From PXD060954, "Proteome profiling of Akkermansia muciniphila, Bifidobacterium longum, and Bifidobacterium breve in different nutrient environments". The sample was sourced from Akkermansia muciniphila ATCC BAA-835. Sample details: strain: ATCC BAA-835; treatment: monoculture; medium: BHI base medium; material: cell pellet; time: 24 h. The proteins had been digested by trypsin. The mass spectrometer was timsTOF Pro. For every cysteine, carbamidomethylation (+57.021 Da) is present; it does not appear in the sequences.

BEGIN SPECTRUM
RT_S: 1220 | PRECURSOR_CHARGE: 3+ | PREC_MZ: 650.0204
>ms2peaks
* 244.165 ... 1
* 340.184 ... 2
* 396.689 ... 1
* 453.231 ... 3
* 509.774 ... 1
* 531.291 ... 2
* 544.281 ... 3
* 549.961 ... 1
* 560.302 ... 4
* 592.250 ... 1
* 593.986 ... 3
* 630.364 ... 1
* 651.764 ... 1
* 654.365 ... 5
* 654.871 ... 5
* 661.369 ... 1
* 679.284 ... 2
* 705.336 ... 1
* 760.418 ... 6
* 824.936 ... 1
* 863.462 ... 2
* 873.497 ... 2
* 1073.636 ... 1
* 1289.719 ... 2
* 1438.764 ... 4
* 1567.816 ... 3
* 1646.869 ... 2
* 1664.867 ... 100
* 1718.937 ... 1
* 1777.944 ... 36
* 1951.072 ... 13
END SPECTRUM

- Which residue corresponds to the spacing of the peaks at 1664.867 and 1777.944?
  The gap equals 113.077 and corresponds to leucine or isoleucine (L/I), which has a residue mass of 113.084.

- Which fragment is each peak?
  y2 = 244.165 | y6 = 560.302 | y8 = 760.418 | y9 = 873.497 | y13++ = 654.365 | y14 = 1438.764 | y15 = 1567.816 | y16 = 1664.867 | y17 = 1777.944 | y13-H2O = 1289.719 | y16-H2O = 1646.869 | int(LPE) = 340.184 | int(PEMPH) = 592.250 | int(PEMPHS) = 679.284 | y13++ isotope = 654.871

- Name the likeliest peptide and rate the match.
  AVLPEMPHSIISIGGTTPK (0.99)